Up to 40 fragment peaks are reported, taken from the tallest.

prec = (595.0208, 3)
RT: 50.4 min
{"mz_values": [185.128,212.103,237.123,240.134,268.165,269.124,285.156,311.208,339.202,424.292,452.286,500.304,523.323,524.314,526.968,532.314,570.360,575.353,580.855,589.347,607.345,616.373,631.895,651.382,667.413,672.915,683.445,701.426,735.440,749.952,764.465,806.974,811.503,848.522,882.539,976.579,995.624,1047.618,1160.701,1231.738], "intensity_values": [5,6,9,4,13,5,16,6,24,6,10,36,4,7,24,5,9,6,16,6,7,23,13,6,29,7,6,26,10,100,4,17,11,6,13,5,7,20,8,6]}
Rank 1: GLNPGLAIAQIKKELAF [firm, 99%]
Mods: none | Chemical formula: C83H139N21O22 | Explained intensity: 72% | Backbone bonds with an ion: 12 of 16 | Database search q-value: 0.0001 | Species: Chaetomium thermophilum | Order not fixed by the main ion series: G1-L2, K13-L15, A16-F17
Ion assignments: 185.128 (internal-LA), 212.103 (internal-NP), 237.123 (y2), 268.165 (internal-PGL), 269.124 (internal-NPG), 285.156 (b3), 339.202 (internal-PGLA), 452.286 (internal-PGLAI), 500.304 (y14+++), 523.323 (internal-PGLAIA), 524.314 (y9++), 580.855 (y10++), 589.347 (precursor-NH3+++), 607.345 (y5), 616.373 (y11++), 672.915 (y12++), 701.426 (y13++), 735.440 (y6), 749.952 (y14++), 806.974 (y15++), 848.522 (y7), 976.579 (y8), 1047.618 (y9), 1160.701 (y10), 1231.738 (y11)

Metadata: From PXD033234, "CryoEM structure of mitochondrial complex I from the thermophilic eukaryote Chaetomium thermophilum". The sample was sourced from Thermochaetoides thermophila. Sample conditions: material: purified mitochondrial complex I. Digested with trypsin. Mass spectrometer: Orbitrap Fusion Lumos. Fragmentation method: HCD.